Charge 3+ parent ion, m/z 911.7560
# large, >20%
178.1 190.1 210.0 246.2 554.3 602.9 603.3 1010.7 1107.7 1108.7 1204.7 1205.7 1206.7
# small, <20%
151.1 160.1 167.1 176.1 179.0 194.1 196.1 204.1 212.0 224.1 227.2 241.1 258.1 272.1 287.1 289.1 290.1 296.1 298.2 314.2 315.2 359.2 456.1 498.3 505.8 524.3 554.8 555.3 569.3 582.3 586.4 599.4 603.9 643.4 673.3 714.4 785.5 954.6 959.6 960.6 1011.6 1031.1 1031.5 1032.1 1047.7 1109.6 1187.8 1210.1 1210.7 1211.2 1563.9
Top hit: no confident match
Neutral mass: 2732.246 Da

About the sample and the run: Proteolysis was carried out with trypsin. The experiment used HCD for fragmentation. Fragment m/z values are accurate only to about 0.5.